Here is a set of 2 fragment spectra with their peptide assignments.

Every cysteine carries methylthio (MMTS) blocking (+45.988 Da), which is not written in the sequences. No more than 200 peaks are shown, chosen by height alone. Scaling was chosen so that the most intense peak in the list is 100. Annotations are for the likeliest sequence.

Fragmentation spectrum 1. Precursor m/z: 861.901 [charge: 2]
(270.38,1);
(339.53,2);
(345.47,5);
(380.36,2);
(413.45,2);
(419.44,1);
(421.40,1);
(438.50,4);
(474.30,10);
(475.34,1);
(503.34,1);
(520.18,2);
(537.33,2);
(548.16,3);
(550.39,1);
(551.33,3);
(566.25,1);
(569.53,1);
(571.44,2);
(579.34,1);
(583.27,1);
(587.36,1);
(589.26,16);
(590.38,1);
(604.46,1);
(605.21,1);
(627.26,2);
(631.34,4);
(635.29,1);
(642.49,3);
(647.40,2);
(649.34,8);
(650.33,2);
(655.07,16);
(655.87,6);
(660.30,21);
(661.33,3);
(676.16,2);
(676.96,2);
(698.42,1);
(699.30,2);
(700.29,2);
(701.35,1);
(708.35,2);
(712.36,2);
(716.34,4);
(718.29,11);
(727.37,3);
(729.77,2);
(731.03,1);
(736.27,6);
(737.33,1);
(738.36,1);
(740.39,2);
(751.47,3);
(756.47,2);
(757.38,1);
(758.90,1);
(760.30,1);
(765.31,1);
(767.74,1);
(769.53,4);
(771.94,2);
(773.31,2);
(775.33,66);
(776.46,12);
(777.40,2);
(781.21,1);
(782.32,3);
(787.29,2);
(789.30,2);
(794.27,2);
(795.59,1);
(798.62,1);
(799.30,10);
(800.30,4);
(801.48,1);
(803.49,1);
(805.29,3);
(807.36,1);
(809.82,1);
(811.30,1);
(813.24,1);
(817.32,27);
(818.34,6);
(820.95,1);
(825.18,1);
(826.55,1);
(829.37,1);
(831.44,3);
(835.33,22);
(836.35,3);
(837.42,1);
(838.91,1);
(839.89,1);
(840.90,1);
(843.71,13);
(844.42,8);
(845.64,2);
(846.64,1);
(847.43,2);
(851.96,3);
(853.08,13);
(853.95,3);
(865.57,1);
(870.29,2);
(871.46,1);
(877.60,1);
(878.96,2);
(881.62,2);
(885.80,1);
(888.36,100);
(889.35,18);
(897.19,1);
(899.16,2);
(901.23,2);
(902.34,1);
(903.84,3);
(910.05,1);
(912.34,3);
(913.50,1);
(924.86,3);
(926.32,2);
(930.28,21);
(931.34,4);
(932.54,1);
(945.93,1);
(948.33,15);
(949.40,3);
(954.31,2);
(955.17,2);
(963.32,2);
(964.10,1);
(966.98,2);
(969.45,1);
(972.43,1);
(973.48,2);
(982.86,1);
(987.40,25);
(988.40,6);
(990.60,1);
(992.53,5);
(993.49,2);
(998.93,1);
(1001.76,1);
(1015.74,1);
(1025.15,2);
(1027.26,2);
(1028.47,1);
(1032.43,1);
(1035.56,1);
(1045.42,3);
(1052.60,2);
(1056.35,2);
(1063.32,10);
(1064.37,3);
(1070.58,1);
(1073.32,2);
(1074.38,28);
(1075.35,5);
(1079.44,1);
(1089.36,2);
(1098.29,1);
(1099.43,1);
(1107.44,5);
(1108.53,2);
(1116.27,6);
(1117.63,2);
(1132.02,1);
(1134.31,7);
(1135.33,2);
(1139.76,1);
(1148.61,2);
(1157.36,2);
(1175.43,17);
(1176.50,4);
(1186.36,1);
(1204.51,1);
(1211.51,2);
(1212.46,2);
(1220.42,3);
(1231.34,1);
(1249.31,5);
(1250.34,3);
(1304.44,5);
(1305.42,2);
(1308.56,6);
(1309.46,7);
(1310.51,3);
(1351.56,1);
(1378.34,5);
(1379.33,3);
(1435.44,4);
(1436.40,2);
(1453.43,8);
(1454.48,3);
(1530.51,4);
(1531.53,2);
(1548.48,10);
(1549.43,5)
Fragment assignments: y4 at 474.30, y5 +D at 589.26, y6 +A at 660.30, y7 +D at 775.33, y8 +L at 888.36, y9 +V at 987.40, y10 +S at 1074.38, y11 +T at 1175.43, y12 +E at 1304.44, y13 +C at 1453.43, b5 at 548.16, b6 +T at 649.34, b7 +S at 736.27, b8 +V at 835.33, b9 +L at 948.33, b10 +D at 1063.32, b11 +A at 1134.31, b12 +D at 1249.31, b13 +E at 1378.34, b15 +GI at 1548.48, b8-H2O at 817.32, b9-H2O at 930.28, b10-H2O at 1045.42, b11-H2O at 1116.27, b15-H2O at 1530.51, b7-H2O or y13-H2O++ at 718.29, parent-H2O++ at 853.08, y4 13C at 475.34, y5 13C at 590.38, b6 13C at 650.33, y6 13C at 661.33, b7 13C at 737.33, y7 13C at 776.46, b8-H2O 13C at 818.34, b8 13C at 836.35, y8 13C at 889.35, b9-H2O 13C at 931.34, b9 13C at 949.40, y9 13C at 988.40, b10 13C at 1064.37, y10 13C at 1075.35, b11 13C at 1135.33, y11 13C at 1176.50, b12 13C at 1250.34, y12 13C at 1305.42, b13 13C at 1379.33, y13 13C at 1454.48, b15-H2O 13C at 1531.53, b15 13C at 1549.43
Possible peptides:
#1 GLVCETSVLDADEGIR: 99%
Modifications: only the fixed ones | Bond coverage: 12 of 15

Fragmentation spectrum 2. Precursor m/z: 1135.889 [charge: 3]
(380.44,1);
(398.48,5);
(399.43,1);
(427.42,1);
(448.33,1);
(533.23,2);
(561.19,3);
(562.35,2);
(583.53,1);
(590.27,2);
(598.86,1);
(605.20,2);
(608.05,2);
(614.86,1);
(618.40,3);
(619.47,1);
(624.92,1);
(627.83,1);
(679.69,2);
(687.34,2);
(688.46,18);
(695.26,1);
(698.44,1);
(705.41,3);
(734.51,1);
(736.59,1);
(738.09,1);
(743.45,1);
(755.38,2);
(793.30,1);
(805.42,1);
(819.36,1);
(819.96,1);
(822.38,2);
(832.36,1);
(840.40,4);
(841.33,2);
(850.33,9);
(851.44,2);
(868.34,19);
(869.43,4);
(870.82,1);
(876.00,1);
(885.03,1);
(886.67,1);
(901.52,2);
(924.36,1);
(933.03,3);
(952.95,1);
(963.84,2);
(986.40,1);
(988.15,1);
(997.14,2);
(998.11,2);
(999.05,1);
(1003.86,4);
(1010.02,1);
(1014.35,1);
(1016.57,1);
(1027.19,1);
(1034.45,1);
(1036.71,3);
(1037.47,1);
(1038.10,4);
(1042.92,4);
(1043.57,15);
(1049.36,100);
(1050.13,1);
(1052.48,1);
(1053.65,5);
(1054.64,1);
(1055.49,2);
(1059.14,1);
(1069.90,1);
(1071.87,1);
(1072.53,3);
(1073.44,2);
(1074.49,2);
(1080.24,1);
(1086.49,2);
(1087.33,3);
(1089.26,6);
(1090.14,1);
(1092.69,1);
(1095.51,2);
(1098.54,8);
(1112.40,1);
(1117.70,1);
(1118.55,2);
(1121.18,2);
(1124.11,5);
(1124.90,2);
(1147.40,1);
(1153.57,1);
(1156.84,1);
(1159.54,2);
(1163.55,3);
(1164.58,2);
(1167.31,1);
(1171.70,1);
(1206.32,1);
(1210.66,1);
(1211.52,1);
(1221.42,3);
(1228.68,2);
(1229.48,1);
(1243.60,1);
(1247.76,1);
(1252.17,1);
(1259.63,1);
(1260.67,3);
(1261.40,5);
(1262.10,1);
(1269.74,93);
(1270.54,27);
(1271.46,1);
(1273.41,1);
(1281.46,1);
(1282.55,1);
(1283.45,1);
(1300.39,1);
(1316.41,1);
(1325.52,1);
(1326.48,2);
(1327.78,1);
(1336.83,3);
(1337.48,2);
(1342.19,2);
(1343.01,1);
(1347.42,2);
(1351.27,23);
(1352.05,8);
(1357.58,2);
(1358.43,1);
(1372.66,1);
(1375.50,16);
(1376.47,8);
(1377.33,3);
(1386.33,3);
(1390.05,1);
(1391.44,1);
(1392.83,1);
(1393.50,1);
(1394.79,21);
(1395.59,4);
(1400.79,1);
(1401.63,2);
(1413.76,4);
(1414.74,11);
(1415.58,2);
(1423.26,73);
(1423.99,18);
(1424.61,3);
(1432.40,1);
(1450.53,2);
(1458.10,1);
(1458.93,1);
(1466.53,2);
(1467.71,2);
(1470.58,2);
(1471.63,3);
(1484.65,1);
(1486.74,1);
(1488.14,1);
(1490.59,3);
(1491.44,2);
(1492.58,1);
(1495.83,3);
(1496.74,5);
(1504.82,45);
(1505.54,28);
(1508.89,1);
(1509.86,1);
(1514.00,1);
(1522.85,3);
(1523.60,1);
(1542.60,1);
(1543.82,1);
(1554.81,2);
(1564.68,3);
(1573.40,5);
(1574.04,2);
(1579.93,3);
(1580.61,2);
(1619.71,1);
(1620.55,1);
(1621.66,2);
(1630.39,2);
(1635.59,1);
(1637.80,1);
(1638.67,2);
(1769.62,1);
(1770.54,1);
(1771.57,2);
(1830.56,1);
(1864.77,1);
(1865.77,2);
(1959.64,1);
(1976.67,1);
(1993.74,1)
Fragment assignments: y9 at 1072.53, y10 +R at 1228.68, y11 +F at 1375.50, y11++ at 688.46, y12 +D at 1490.59, y15++ +NIF at 933.03, y16++ +Q at 997.14, y20++ at 1221.42, y21++ +P at 1269.74, y22++ +Y at 1351.27, y23++ +S at 1394.79, y24++ +G at 1423.26, y25++ +Y at 1504.82, y26++ +H at 1573.40, y26+++ at 1049.36, b4 at 561.19, b5 +G at 618.40, b6 +S at 705.41, b7 +Y at 868.34, b12 at 1413.76, b22++ at 1336.83, b25++ +ENE at 1522.85, b26++ +N at 1579.93, y11-H2O at 1357.58, b7-H2O at 850.33, a7 at 840.40, y26-H2O+++ or y26-NH3+++ at 1043.57, b5 13C at 619.47, b7-H2O 13C at 851.44, b7 13C at 869.43, y11-H2O 13C at 1358.43, y11 13C at 1376.47, y12 13C at 1491.44
Possible peptides:
#1 IFHYGSYPYTAIQNIFDFRPLQENENTK: 99%
Modifications: none | Bond coverage: 16 of 27

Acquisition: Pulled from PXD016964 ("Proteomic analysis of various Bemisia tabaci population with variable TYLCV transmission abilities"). Material from Bemisia tabaci was analysed. Whole-body proteomes of nine laboratory-reared whitefly populations from two cryptic species (MEAM1 and MED) differing in their ability to transmit Tomato yellow leaf curl virus were compared. The aim was to find insect and bacterial symbiont proteins associated with efficient virus transmission, with three biological and three technical replicates per population. Conditions of this sample: material: whole adult insects; medium: cotton seedlings. Digested with trypsin. Instrument used: LTQ Orbitrap Velos. Fragment m/z values are accurate only to about 0.5.